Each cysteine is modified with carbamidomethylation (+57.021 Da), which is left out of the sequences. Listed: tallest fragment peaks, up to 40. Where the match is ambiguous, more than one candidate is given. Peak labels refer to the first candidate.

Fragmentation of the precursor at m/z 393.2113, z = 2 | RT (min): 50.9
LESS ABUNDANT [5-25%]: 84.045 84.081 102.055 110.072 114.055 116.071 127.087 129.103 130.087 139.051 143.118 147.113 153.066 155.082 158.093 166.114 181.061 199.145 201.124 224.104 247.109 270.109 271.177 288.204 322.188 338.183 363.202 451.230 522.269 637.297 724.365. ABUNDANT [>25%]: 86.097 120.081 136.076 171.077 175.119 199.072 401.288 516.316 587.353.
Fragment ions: y1 = 175.12 | y2 = 288.20 | y3 = 401.29 | y4 = 516.32 | y5 = 587.35 | b2 = 199.07 | b3 = 270.11 | y1-NH3 = 158.09 | y2-NH3 = 271.18 | b2-H2O = 181.06 | a1 = 84.05 | a2 = 171.08 | imm(L/I) = 86.10
Candidate: [Gln->pyro-Glu]-QSADIIR (0.99)
Modified residues: cyclisation to pyroglutamate on the N-terminus
Elemental formula: C33H56N10O12
Calculated monoisotopic mass: 784.4079 Da
Intensity explained: 54%
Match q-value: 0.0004
Residues whose order the peaks leave open: Q1-S2

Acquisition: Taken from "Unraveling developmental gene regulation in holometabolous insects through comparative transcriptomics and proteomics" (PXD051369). Taxon: Bombyx mori. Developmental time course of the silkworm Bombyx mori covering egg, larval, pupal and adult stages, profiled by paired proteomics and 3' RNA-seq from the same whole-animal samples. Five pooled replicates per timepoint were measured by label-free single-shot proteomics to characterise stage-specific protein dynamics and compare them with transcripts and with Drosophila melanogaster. Conditions of this sample: material: whole animal; time: pupa, day 3 post-pupation; stage: pupa. Proteins were cut into peptides with trypsin. The peptide ions were fragmented by HCD; the mass spectrometer was Orbitrap Exploris 480.